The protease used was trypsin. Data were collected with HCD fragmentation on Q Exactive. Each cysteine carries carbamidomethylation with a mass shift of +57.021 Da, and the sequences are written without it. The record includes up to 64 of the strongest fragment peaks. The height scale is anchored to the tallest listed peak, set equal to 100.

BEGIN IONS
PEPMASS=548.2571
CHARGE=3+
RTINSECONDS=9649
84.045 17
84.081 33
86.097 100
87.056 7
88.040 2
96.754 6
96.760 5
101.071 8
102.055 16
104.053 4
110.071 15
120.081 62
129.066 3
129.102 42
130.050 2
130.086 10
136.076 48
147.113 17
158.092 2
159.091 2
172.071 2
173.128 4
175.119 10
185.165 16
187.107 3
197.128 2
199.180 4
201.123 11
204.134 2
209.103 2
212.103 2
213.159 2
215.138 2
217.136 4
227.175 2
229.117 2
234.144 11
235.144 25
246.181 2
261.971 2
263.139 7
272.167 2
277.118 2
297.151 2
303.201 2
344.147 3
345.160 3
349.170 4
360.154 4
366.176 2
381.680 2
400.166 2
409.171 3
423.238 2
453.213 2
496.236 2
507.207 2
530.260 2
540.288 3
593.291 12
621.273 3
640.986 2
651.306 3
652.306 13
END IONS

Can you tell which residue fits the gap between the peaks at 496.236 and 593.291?
Here the gap is 97.055, a match for proline (P) with its residue mass of 97.053.

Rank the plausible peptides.
YVEDVTAGNTPFDSK (99%)

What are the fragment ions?
  84.045 imm(E-H2O)
  84.081 imm(K-NH3)
  87.056 imm(N)
  88.040 imm(D)
  102.055 imm(E)
  120.081 imm(F)
  129.102 y1-H2O+
  130.086 y1-NH3+
  136.076 imm(Y)
  147.113 y1+
  234.144 y2+
  235.144 a2+
  263.139 b2+
  297.151 y5++
  344.147 internal VED
  349.170 y3+
  360.154 internal PFD
  496.236 y4+
  507.207 b4+
  593.291 y5+